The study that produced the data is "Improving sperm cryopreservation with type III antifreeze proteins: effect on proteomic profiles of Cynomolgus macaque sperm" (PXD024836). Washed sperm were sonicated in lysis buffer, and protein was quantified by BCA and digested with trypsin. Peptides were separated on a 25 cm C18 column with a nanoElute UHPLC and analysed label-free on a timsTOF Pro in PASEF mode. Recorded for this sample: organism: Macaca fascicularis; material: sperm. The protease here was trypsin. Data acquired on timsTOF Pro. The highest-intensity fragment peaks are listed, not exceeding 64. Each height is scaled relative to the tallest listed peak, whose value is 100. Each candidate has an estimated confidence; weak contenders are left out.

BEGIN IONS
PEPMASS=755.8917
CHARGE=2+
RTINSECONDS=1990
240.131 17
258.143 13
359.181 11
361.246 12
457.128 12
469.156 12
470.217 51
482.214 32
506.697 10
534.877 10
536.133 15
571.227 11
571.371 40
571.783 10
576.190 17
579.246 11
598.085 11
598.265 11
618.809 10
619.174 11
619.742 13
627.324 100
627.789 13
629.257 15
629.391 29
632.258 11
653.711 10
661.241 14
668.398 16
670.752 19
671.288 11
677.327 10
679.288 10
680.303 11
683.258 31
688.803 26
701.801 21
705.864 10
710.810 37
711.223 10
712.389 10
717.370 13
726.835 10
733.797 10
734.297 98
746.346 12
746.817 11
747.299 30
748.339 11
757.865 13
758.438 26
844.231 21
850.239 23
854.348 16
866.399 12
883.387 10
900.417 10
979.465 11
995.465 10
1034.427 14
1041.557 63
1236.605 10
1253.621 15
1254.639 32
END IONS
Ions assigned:
629.391 y5+
758.438 y6+
1041.557 y8+
1253.621 y10+
627.324 y10++
258.143 b2+
470.217 b4+
995.465 b8+
1236.605 b10+
618.809 b10++
240.131 b2-H2O+
Proposed sequence: KEPDPWELQLQK [0.99]
Mods: none | Calculated monoisotopic mass: 1509.7827 Da | Cleavages seen: 6 of 11 | Neutral mass: 1509.769 Da | Order not fixed by the main ion series: K1-E2, P3-D4, P5-W6, Q9-L10, Q11-K12